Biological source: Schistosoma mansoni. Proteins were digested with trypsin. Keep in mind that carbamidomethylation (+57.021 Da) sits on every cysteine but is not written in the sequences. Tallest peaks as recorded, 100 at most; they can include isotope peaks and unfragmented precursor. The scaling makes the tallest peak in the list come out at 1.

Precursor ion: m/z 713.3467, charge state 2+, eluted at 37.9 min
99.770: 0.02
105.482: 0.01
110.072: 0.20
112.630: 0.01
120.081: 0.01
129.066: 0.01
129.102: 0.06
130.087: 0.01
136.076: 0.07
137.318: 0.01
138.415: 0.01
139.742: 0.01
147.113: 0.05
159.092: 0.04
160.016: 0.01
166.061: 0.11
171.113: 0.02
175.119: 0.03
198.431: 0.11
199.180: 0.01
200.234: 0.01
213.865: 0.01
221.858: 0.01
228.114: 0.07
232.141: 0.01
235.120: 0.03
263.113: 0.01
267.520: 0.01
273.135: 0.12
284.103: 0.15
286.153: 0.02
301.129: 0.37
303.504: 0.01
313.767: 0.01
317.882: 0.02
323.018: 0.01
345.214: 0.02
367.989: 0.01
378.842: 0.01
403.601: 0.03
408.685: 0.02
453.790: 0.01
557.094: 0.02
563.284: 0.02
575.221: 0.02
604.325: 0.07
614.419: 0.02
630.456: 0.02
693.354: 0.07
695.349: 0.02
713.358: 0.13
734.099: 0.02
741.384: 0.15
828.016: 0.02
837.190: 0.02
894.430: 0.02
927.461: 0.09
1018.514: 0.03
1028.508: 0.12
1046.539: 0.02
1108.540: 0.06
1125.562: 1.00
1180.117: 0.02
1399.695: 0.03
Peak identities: 1125.562 is y9, 301.129 is b2, 110.072 is H immonium, 741.384 is y6, 273.135 is a2, 1028.508 is y8, 927.461 is y7, 136.076 is Y immonium, 604.325 is y5, 1108.540 is y9-NH3, 159.092 is W immonium, 175.119 is y1, 235.120 is int. HP, 563.284 is y9(2+), 232.141 is y2
Match: YHPTWHCIVGR [secure, 99%]
Mods: only the fixed ones | Molecular formula: C65H92N20O15S | Mass error: +1.2 ppm | Matched intensity: 63% | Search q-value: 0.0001 | Source protein: Dynein light chain (DLC, Q94758) | Taxon: Schistosoma mansoni | Residues the ladder does not order: Y1-H2, C7-V9